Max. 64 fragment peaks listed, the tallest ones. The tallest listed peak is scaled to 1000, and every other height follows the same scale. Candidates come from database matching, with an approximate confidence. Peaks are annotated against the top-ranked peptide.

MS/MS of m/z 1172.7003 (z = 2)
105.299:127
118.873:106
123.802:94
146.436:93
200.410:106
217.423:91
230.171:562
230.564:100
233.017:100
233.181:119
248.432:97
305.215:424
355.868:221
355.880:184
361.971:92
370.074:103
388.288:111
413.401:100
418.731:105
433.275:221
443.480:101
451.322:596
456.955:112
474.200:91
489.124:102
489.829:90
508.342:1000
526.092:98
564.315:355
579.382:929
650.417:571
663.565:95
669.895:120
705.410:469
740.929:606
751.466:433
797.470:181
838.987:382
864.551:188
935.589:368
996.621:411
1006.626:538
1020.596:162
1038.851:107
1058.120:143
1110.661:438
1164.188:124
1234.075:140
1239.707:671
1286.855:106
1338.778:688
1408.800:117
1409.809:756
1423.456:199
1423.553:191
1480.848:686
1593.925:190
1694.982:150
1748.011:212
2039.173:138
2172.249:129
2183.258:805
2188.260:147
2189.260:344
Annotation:
451.322 → y1
508.342 → y2
579.382 → y3
650.417 → y4
751.466 → y5
864.551 → y6
935.589 → y7
1006.626 → y8
433.275 → b1
564.315 → b2
996.621 → b3
1110.661 → b4
1239.707 → b5
1338.778 → b6
1409.809 → b7
705.410 → b7++
1480.848 → b8
740.929 → b8++
1593.925 → b9
797.470 → b9++
1694.982 → b10
838.987 → b10-H2O++
1748.011 → b11-H2O
1164.188 → prec-NH3++
305.215 → intact tag
Likeliest peptide: [TMTpro]-QMK[TMTpro]NEVAALTAAGK[TMTpro]
Confidence: 0.99
Modified residues: a TMTpro tag on the N-terminus, a TMTpro tag on K3 and a TMTpro tag on K14 | Molecular formula: C84[13C]21H181N21[15N]6O29S | Theoretical neutral mass: 2343.3766 Da | Error: +4.0 ppm | Matched intensity: 66% | Backbone bonds with an ion: 13 of 13 | Protein match: ATP synthase F(1) complex subunit gamma, mitochondrial (Atp5f1c, Q91VR2) | Location: 113-126 | Measured neutral mass: 2343.386 Da | Residues whose order the peaks leave open: none

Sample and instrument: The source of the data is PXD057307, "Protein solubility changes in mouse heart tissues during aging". Sampled organism(s): Mus musculus. Sample conditions: material: heart tissue; fraction: 31. Peptides were generated by digestion with trypsin. Measured on Q Exactive HF (HCD).